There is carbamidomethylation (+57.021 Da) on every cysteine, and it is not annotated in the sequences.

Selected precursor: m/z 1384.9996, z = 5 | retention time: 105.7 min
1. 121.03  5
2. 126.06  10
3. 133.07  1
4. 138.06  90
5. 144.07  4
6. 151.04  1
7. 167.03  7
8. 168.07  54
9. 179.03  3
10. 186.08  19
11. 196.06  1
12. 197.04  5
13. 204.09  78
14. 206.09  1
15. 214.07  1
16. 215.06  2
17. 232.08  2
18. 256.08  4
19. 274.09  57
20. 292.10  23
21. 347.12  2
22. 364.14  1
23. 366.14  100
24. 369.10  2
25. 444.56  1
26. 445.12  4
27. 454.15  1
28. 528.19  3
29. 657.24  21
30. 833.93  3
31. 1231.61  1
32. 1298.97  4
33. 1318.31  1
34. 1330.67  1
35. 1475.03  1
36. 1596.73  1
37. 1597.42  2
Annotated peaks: nothing assigned
Candidate: not identified
Precursor neutral mass: 6919.962 Da

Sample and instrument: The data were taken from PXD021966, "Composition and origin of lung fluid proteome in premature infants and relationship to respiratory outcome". The sample is from Homo sapiens. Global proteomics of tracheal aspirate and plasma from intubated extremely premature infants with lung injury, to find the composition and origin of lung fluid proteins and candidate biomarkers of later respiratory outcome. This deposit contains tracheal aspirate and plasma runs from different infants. Recorded for this sample: material: blood plasma; clinical group: intubated premature infant with lung injury. Protease: trypsin. Instrument used: Q Exactive. Fragmentation used: HCD.